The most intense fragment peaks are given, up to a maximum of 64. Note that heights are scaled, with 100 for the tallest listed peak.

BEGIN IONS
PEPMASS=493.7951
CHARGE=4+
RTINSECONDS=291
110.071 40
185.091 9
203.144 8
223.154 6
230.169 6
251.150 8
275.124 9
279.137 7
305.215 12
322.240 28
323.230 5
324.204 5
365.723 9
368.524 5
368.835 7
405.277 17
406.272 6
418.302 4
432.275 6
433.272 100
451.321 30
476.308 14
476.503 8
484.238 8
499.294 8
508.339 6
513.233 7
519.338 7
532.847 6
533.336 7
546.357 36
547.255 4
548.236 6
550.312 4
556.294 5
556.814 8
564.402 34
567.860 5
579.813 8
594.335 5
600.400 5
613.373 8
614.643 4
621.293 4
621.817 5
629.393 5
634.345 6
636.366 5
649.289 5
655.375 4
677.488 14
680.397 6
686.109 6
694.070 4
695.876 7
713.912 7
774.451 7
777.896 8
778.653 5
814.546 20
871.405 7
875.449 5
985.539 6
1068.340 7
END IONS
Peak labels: y1 +K(tmtpro) at 451.321, y2 +I at 564.402, y3 +I at 677.488, y4 +H at 814.546, y5++ +H at 476.308, y6++ +I at 532.847, y9++ +TTC(cam) at 713.912, b1 +(tmtpro)-Q at 433.272, b2 +L at 546.357, b7++ at 579.813, b3-H2O at 629.393, b9-H2O++ at 695.876, a1 at 405.277, int. IH-CO at 223.154, int. IH at 251.150, int. HH at 275.124, int. C(cam)IHH at 548.236, Imm-H at 110.071, intact tag at 305.215
Peptide call: (tmtpro)-QLTTC(cam)IHHIIK(tmtpro)
Confidence: 99%
Theoretical neutral mass: 1971.1585 Da
Precursor mass error: -3.6 ppm
Matched intensity: 56%
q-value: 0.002
Protein: Importin-7 (IPO7, O95373)
Species: Homo sapiens

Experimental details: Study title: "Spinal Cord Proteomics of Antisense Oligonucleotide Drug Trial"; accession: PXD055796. The sample was sourced from Homo sapiens. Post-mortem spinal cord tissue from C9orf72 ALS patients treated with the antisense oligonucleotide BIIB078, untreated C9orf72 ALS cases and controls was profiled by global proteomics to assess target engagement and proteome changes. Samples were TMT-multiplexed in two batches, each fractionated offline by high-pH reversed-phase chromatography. Conditions of this sample: run type: fraction series; material: spinal cord tissue; extract: high-pH reversed-phase peptide fraction; fraction: 23. The proteins had been digested by trypsin. Acquisition: HCD on Orbitrap Astral.